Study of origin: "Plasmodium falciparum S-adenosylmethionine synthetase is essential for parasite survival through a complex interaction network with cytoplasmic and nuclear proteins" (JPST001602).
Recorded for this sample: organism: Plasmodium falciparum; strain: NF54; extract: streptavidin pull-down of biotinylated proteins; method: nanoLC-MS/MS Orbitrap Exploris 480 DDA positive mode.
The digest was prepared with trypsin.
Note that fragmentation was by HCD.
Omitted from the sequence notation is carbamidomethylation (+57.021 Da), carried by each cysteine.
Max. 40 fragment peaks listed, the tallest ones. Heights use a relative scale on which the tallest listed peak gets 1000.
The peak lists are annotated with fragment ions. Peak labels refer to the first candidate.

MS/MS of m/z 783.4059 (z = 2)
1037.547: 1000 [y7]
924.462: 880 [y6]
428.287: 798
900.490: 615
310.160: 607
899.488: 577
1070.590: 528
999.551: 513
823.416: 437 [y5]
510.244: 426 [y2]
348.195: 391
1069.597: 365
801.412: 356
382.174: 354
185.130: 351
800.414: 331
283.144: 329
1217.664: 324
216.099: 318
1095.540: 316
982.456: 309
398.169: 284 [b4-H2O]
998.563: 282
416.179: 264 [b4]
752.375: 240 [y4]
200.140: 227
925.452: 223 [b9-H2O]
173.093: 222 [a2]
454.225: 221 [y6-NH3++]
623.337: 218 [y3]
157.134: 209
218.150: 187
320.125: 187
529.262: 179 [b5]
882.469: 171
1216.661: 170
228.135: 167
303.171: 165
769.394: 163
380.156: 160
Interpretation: EATNILTAELK(bio)H
How sure: 0.90
Calculated monoisotopic mass: 1564.7919 Da; Precursor mass error: +3.4 ppm; Cleavages seen: 7 of 11; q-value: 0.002; Residues whose order the peaks leave open: E1-N4, K11-H12